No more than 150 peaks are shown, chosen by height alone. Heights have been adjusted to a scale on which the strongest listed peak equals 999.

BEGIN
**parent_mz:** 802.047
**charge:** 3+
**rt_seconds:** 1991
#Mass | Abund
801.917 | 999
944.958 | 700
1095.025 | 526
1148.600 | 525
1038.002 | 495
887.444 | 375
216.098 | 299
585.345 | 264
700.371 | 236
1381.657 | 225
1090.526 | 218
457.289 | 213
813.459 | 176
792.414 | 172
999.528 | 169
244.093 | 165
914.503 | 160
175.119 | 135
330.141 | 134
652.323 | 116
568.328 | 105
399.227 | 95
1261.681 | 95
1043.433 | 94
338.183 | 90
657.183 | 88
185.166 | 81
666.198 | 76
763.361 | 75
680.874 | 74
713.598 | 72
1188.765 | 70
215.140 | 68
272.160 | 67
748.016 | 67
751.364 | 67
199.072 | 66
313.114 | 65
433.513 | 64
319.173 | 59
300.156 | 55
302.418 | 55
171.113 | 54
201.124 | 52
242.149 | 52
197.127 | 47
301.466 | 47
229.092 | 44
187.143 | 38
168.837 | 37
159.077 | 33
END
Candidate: TNNWDNSSSHISFTIDQPGKR
Reliability: 99%
Stretches of unproven order: T1-N2, N6-H10, S12-F13, P18-K20
Identified fragments:
- 175.119: y1
- 187.143: internal TI-28
- 197.127: internal TI-18
- 199.072: b2-17
- 201.124: internal IS
- 215.140: internal TI
- 216.098: b2
- 229.092: internal NN
- 244.093: internal DQ
- 313.114: b3-17
- 330.141: b3
- 338.183: internal SHI
- 457.289: y4
- 568.328: y5-17
- 585.345: y5
- 700.371: y6
- 813.459: y7
- 887.444: y16^2
- 914.503: y8
- 944.958: y17^2
- 1038.002: y18^2
- 1095.025: y19^2
- 1148.600: y10
- 1261.681: y11

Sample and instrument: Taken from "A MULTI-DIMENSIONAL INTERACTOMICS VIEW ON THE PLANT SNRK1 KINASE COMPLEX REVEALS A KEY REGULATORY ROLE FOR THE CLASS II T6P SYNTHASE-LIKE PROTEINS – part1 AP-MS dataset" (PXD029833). Species sampled: Arabidopsis thaliana. Digestion was done with trypsin.